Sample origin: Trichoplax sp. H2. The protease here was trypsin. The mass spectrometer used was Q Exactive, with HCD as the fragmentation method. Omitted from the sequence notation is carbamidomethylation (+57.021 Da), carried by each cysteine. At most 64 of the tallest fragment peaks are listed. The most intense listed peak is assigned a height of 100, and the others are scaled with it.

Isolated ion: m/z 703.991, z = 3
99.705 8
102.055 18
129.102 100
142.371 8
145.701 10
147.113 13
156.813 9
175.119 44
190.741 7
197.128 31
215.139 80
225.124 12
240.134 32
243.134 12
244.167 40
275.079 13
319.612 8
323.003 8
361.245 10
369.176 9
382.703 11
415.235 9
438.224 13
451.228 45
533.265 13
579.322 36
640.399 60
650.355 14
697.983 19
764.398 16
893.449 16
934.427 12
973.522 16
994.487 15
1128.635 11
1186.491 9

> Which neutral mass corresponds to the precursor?
Computed: 2108.951 Da. Method: (m/z − 1.00728) × 3.

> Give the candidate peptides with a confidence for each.
1. ELEKEEGDDATENAKFER (firm)

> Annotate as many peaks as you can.
y1 (175.119), y3 (451.228), y4 (579.322), y5 (650.355), y6 (764.398), y6++ (382.703), y7 (893.449), y8 (994.487), y9++ (533.265), y16++ (934.427), b2 (243.134), y7-H2O++ (438.224), b2-H2O (225.124), a1 (102.055), a2 (215.139), parent-H2O+++ (697.983)

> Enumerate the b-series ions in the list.
b2.

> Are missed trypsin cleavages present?
It contains 2, located after K4 and K15.

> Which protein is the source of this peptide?
Hyaluronan/mRNA-binding protein domain-containing protein (TRIADDRAFT_59408, B3S4Z8, Trichoplax adhaerens), residues 308 to 325.